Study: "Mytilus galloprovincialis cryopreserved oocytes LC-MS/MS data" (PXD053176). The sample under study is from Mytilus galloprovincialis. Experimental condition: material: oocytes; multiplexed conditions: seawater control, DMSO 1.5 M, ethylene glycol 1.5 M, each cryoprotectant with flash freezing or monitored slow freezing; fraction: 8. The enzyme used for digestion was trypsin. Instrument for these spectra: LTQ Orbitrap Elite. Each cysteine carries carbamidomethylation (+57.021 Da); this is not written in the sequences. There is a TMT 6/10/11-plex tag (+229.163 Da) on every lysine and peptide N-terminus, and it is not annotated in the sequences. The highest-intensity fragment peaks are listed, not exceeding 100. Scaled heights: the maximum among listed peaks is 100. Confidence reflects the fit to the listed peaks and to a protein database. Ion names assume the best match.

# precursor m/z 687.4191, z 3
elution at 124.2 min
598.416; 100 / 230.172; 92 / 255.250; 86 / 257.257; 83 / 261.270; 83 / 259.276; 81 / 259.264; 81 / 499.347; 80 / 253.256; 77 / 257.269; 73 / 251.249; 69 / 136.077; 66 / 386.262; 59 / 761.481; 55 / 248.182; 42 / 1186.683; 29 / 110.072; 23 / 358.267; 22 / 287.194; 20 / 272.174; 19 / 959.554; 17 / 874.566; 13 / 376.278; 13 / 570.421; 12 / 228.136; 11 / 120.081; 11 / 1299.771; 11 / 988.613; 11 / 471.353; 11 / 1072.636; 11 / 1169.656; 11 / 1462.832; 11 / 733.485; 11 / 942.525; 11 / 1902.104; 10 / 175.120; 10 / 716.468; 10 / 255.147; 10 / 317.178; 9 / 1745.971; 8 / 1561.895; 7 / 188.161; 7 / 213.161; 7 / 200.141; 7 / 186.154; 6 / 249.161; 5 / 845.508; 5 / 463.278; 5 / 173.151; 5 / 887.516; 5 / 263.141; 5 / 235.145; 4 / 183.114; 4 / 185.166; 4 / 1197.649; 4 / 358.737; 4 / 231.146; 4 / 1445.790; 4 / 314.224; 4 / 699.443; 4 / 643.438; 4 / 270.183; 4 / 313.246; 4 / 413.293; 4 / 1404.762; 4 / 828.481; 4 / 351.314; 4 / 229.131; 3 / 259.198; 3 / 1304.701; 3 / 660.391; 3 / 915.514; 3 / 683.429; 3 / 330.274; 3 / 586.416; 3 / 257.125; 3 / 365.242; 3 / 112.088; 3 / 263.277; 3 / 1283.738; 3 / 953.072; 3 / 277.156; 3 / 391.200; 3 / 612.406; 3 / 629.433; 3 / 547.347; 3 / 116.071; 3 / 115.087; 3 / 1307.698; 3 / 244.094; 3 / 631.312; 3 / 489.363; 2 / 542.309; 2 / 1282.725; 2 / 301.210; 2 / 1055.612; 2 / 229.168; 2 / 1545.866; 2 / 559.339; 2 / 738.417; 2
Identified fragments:
175.120  y(1) +R
272.174  y(2) +P
629.433  y(3) +K
716.468  y(4) +S
358.737  y(4)²⁺
845.508  y(5) +E
959.554  y(6) +N
1072.636  y(7) +L
1186.683  y(8) +N
1299.771  y(9) +I
1462.832  y(10) +Y
1561.895  y(11) +V
287.194  b(1) +G
386.262  b(2) +V
499.347  b(3) +I
598.416  b(4) +V
761.481  b(5) +Y
874.566  b(6) +I
988.613  b(7) +N
255.147  y(2)-NH3
612.406  y(3)-NH3
699.443  y(4)-NH3
828.481  y(5)-NH3
942.525  y(6)-NH3
1055.612  y(7)-NH3
1169.656  y(8)-NH3
259.198  a(1)
358.267  a(2)
471.353  a(3)
570.421  a(4)
733.485  a(5)
391.200  int YIN
112.088  immonium R-NH3
136.077  immonium Y
230.172  intact tag
Suggested sequence: GVIVYINLNESKPR
Conf.: very high
Calculated mass: 2059.2196 Da
Error: +7.7 ppm
Matched intensity: 44%
Bond coverage: 13 of 13
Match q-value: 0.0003
Protein's organism: Mytilus galloprovincialis
Measured neutral mass: 2059.235 Da
Order not fixed by the main ion series: none